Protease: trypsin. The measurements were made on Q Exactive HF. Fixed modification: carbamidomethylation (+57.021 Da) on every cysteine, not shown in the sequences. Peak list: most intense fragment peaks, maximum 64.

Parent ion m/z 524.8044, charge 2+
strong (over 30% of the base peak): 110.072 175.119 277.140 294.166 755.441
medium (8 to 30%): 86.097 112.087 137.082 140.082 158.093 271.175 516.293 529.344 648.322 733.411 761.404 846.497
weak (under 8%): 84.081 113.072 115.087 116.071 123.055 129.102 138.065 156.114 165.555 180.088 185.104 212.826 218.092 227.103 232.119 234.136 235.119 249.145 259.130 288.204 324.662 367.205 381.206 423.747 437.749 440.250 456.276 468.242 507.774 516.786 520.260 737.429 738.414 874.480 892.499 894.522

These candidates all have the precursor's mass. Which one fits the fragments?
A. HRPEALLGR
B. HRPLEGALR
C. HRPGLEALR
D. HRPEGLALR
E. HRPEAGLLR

Choice E (HRPEAGLLR). How many b and y ions does each candidate match? 8 for A, 9 for B, 9 for C, 11 for D and 13 for E.

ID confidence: 99%
Identified fragments: 755.441 -> y7+, 277.140 -> b2-NH3+, 175.119 -> y1+, 110.072 -> imm(H), 294.166 -> b2+, 86.097 -> imm(L/I), 529.344 -> y5+, 761.404 -> b7+, 846.497 -> a8+, 733.411 -> a7+, 648.322 -> b6+, 158.093 -> y1-NH3+, 516.293 -> p-NH3++, 112.087 -> imm(R-NH3), 271.175 -> y2-NH3+, 874.480 -> b8+, 738.414 -> y7-NH3+, 456.276 -> y8++, 381.206 -> b7++, 324.662 -> b6++, 227.103 -> int. PE, 520.260 -> b4+, 288.204 -> y2+, 894.522 -> y8-NH3+, 468.242 -> int. PEAGL, 737.429 -> y7-H2O+, 437.749 -> b8++